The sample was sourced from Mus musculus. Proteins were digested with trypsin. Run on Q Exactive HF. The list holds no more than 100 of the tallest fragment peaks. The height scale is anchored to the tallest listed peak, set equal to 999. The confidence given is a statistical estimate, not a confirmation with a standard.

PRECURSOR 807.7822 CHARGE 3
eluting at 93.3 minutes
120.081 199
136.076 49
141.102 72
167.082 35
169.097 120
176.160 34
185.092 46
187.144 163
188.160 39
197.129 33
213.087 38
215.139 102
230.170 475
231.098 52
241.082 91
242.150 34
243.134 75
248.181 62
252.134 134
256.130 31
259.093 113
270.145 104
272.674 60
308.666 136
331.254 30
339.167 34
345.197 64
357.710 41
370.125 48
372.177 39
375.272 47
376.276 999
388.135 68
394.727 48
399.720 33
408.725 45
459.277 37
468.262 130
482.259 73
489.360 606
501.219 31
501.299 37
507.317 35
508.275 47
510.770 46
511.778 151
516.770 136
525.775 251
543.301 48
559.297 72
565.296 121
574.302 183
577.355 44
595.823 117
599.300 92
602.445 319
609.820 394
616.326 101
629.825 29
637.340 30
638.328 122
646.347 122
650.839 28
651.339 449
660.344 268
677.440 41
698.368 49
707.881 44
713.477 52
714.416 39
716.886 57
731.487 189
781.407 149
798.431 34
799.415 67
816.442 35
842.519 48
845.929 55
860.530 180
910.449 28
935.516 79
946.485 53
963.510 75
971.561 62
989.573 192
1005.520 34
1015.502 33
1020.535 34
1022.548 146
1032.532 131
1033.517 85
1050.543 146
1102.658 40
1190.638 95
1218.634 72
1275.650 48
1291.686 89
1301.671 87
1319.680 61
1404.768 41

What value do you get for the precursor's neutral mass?
With 1.00728 as the proton mass, (m/z − 1.00728) × 3 = 2420.325 Da.

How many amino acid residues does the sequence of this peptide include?
Peptide length = 17 residues.

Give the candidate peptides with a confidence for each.
  [+229.1629]-DRDVTFSPATIEEELIK[+229.1629], probability 0.99

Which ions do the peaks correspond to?
mz,ion
120.081,immonium F
141.102,PA-28 internal
167.082,SP-18 internal
169.097,PA internal
185.092,SP internal
187.144,TI-28 internal
197.129,TI-18 internal
215.139,TI internal
230.170,intact tag
231.098,EE-28 internal
241.082,EE-18 internal
242.150,b2-18^2+
243.134,IE internal
252.134,PAT-18 internal
256.130,SPA internal
259.093,EE internal
270.145,PAT internal
308.666,b3^2+
345.197,b1
370.125,EEE-18 internal
372.177,IEE internal
376.276,y1
388.135,EEE internal
399.720,b5-18^2+
408.725,b5^2+
482.259,b6^2+
489.360,y2
501.219,IEEE internal
501.299,b2
516.770,b7-18^2+
525.775,b7^2+
565.296,b8-18^2+
574.302,b8^2+
599.300,b3-17
602.445,y3
609.820,b9^2+
616.326,b3
651.339,b10-18^2+
660.344,b10^2+
698.368,b4-17
707.881,b11-18^2+
713.477,y4-18
716.886,b11^2+
731.487,y4
781.407,b12^2+
798.431,b5-18
799.415,b5-17
816.442,b5
842.519,y5-18
845.929,b13^2+
860.530,y5
910.449,b14^2+
935.516,a6
946.485,b6-17
963.510,b6
971.561,y6-18
989.573,y6
1022.548,a7
1032.532,b7-18
1033.517,b7-17
1050.543,b7
1102.658,y7
1190.638,a9
1218.634,b9
1291.686,a10
1301.671,b10-18
1319.680,b10

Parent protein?
Mesencephalic astrocyte-derived neurotrophic factor (Manf, Q9CXI5), residues 43 to 59.